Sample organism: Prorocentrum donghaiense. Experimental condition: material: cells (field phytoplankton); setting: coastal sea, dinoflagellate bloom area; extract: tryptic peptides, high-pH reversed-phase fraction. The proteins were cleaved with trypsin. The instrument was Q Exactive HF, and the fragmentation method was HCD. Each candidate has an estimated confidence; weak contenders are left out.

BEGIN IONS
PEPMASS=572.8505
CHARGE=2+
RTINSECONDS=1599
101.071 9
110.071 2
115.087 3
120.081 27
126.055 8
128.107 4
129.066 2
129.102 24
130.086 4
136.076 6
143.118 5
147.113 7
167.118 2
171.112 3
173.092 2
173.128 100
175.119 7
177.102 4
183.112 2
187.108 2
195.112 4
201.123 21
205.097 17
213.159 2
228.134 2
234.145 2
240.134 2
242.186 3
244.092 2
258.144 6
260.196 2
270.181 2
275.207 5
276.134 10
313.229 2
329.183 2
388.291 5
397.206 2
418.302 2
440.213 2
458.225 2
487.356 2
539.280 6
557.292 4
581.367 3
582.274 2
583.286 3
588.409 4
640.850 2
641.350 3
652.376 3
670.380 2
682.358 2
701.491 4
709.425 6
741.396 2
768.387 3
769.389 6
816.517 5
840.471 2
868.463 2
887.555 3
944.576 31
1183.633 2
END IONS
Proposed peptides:
1) TVGADLTVLKK [almost certain]
Mods: none
Mass error: +0.1 ppm
Share of listed intensity explained: 61%
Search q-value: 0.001
Explained peaks:
* 101.071 = internal GA-CO
* 129.066 = internal GA
* 129.102 = y1-H2O
* 130.086 = y1-NH3
* 147.113 = y1
* 173.128 = a2
* 183.112 = b2-H2O
* 201.123 = b2
* 213.159 = internal VL
* 228.134 = internal VGA
* 240.134 = b3-H2O
* 242.186 = internal LK
* 244.092 = internal GAD
* 258.144 = b3
* 275.207 = y2
* 329.183 = b4
* 388.291 = y3
* 487.356 = y4
* 539.280 = b6-H2O
* 557.292 = b6
* 588.409 = y5
* 701.491 = y6
* 816.517 = y7
* 887.555 = y8
* 944.576 = y9